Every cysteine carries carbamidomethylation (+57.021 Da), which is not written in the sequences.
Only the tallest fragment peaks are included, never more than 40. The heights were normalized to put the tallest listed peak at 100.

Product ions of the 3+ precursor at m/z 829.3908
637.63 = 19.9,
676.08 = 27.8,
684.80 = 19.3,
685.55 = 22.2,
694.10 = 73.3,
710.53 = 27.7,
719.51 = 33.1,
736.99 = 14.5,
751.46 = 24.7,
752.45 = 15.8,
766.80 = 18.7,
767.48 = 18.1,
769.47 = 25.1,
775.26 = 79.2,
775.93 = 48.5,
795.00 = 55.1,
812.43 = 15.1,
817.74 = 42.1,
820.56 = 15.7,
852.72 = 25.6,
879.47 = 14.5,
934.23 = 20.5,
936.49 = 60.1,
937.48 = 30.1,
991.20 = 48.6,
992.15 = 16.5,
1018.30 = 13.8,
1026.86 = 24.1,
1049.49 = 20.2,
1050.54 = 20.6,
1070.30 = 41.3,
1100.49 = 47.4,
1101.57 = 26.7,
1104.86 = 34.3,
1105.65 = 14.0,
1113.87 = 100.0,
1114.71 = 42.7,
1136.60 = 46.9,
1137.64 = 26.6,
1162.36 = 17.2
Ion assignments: y11^2 = 637.63, b12^2 = 676.08, y18^3 or y12-18^2 = 684.80, y12^2 = 694.10, b13-18^2 = 710.53, b13^2 = 719.51, y6 or y13^2 = 751.46, y21^3 = 775.26, b14^2 = 775.93, y15^2 = 852.72, y7 = 879.47, y16^2 = 934.23, y8 = 936.49, y8+i = 937.48, y17^2 = 991.20, y18^2 = 1026.86, y9 = 1049.49, y19^2 = 1070.30, b10 = 1100.49, b10+i = 1101.57, y20^2 = 1113.87, y10 = 1136.60, y10+i = 1137.64, y21^2 = 1162.36
Leading candidate: YPSSANYTTDLHSLGQYVQEGR, 99%
Molecular formula: C108H160N30O38; Intensity explained: 70%; Taxon: Staphylococcus aureus; Peptide ends: one end was not made by the enzyme; Residues whose order the peaks leave open: T8-D10, Q16-R22

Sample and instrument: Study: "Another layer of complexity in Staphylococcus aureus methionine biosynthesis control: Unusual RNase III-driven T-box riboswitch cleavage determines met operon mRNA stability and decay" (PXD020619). Sampled organism(s): Staphylococcus aureus subsp. aureus str. Newman. Recorded for this sample: strain: Newman; material: cells; medium: chemically defined medium without methionine; treatment: methionine addition after methionine deprivation; dose: 10 mM methionine; time: 240 min after methionine addition; method: Orbitrap Elite, label-free. Enzyme: trypsin. Method used for fragmentation: CID. Fragment masses are of low resolution, good to about 0.5 m/z.